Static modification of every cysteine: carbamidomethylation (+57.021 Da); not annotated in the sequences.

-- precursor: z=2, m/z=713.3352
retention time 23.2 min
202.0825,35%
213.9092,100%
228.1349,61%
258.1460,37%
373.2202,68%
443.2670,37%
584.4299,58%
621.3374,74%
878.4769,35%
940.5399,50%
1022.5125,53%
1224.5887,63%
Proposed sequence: NSDSGSSK(ac)TFPTR
Posterior probability: 0.90
Mods: acetylation on K8; Chemical formula: C58H92N18O24; Bonds covered: 4 of 12; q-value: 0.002; Organism: Homo sapiens; Measured neutral mass: 1424.656 Da
Marked peaks:
202.0825,b2
258.1460,int. SK(ac)
373.2202,y3
621.3374,y5
878.4769,y7
1224.5887,y11

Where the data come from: The biological material was derived from Homo sapiens. The sample: strain: HepG2; material: cells; health: hepatoblastoma; genotype: wild type; extract: lysine acetylation peptide enrichment (pan anti-Kac). Proteins were digested with trypsin. Mass spectrometer Q Exactive HF, fragmentation HCD.